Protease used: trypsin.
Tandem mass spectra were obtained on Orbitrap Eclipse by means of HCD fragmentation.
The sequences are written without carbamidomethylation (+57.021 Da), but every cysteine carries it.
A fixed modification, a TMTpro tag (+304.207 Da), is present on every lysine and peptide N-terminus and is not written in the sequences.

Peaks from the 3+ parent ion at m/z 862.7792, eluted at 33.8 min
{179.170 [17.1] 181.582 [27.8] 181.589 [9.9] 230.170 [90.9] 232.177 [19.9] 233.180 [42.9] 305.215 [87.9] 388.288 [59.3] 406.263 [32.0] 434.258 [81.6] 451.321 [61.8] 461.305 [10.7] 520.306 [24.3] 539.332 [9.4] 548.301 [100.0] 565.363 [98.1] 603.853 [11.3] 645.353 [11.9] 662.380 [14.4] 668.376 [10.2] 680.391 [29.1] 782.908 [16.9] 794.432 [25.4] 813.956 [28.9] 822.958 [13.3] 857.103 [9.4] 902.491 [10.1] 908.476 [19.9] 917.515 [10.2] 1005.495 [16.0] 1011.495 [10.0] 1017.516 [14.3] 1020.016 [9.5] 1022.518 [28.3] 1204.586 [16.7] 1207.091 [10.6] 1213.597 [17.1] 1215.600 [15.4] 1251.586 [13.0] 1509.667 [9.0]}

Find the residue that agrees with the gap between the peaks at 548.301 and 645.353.
The interval measures 97.052 and matches proline (P), residue mass 97.053.

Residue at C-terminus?
Lysine, K.

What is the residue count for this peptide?
The peptide has 14 residues.

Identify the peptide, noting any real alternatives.
ENPKEENDNNNDNK (prob. 99%)

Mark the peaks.
451.321 [y1], 565.363 [y2], 680.391 [y3], 794.432 [y4], 908.476 [y5], 1022.518 [y6], 1251.586 [y8], 1509.667 [y10], 1020.016 [y12²⁺], 434.258 [b1], 548.301 [b2], 645.353 [b3], 539.332 [b4²⁺], 603.853 [b5²⁺], 668.376 [b6²⁺], 782.908 [b8²⁺], 1011.495 [b12²⁺], 662.380 [y3-H2O], 1005.495 [y6-NH3], 406.263 [a1], 520.306 [a2], 857.103 [p-NH3³⁺], 902.491 [internal PKEEN], 1017.516 [internal PKEEND], 305.215 [intact tag]

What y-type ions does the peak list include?
y1, y2, y3, y4, y5, y6, y8, y10 and y12.